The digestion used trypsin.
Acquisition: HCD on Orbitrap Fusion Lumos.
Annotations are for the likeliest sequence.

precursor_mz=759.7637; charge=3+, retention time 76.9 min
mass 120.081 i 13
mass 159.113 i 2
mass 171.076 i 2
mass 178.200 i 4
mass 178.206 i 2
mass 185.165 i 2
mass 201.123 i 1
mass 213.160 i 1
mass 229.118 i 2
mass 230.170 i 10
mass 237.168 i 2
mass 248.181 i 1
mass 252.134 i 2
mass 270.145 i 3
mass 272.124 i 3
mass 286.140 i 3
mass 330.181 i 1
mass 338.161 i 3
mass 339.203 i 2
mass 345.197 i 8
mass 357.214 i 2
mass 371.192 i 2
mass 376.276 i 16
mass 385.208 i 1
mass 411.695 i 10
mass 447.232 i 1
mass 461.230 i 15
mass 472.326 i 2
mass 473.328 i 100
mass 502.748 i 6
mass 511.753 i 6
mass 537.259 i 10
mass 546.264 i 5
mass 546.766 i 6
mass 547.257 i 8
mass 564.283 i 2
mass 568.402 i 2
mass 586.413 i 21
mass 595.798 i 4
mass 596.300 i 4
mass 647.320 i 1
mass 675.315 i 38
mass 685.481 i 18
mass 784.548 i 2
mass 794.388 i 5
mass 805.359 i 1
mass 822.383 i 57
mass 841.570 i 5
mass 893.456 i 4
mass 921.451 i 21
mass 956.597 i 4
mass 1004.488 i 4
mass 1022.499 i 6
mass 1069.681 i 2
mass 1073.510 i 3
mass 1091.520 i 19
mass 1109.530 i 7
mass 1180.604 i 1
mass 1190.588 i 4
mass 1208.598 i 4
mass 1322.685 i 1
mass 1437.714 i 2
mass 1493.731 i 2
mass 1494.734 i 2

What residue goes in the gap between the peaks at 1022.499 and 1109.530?
Spacing 87.031 -> serine (S), residue mass 87.032.

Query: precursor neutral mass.
2276.269 Da, calculated as (m/z − 1.00728) × 3.

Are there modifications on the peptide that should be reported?
Yes, this peptide carries a TMT 6/10/11-plex tag on the N-terminus, deamidation on N1 and a TMT 6/10/11-plex tag on K17.

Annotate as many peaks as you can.
376.276: y1 +K[TMT6plex]
473.328: y2 +P
237.168: y2++
586.413: y3 +L
685.481: y4 +V
784.548: y5 +V
841.570: y6 +G
956.597: y7 +D
1069.681: y8 +L
345.197: b1 +[TMT6plex]-N[Deamidated]
547.257: b3 +SD
675.315: b4 +Q
822.383: b5 +F
921.451: b6 +V
1022.499: b7 +T
1109.530: b8 +S
1208.598: b9 +V
1493.731: b12 +LDG
568.402: y3-H2O
805.359: b5-NH3
1004.488: b7-H2O
1091.520: b8-H2O
1190.588: b9-H2O
647.320: a4
794.388: a5
893.456: a6
1180.604: a9
185.165: internal-VL-CO
201.123: internal-VT
213.160: internal-VL
229.118: internal-LD
272.124: internal-DGV
286.140: internal-LDG
371.192: internal-DGVV
385.208: internal-VLDG
120.081: immonium F
230.170: whole tag
1494.734: b12 13C

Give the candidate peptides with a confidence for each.
1. [TMT6plex]-N[Deamidated]SDQFVTSVLDGVVLPK[TMT6plex] [0.99]

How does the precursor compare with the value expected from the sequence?
Computed m/z 759.7629, giving +1.0 ppm error.

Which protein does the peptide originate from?
Carboxylesterase 1F (Ces1f, Q91WU0), residues 313 to 329.

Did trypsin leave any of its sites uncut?
No missed sites.